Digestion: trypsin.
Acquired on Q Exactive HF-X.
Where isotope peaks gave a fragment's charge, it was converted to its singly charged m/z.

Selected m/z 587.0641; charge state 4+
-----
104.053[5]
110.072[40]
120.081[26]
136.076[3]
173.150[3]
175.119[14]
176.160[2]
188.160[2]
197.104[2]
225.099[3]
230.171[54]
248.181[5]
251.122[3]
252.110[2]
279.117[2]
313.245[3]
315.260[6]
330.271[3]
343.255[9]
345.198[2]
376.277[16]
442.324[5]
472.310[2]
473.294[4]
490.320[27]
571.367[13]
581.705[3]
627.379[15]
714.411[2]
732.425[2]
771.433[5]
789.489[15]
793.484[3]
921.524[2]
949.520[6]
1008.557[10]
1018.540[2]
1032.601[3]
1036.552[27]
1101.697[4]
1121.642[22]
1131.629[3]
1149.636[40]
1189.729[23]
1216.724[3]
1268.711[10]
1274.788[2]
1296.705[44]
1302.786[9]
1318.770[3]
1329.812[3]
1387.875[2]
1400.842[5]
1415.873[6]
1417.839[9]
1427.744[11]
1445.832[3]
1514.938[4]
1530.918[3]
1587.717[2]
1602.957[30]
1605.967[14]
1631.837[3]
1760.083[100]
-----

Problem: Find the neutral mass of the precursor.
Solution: Subtract 1.00728 from the m/z and multiply the result by 4: 2344.227 Da.

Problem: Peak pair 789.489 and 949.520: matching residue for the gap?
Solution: That is a gap of 160.031, so it matches cysteine (C) with carbamidomethylation (residue mass 160.031).

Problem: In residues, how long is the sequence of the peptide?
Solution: Residue count: 14.

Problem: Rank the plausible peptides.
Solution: [TMT6plex]-K[TMT6plex]SDC[Carbamidomethyl]SLFMFGSHNK[TMT6plex]
Match confidence: secure

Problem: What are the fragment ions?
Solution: Imm-M 104.053 | Imm-H 110.072 | Imm-F 120.081 | int(SH-CO) 197.104 | int(SH) 225.099 | cleaved tag 230.171 | int(FM-CO) 251.122 | int(HN) 252.110 | int(FM) 279.117 | y(1) 376.277 | y(2)-H2O 472.310 | y(2)-NH3 473.294 | y(2) 490.320 | y(3) 627.379 | y(4) 714.411 | y(5) 771.433 | b(3) 789.489 | a(4) 921.524 | b(4) 949.520 | a(5) 1008.557 | b(5)-H2O 1018.540 | b(5) 1036.552 | a(6) 1121.642 | b(6)-H2O 1131.629 | b(6) 1149.636 | a(7) 1268.711 | b(7) 1296.705 | b(8) 1427.744 | b(10) 1631.837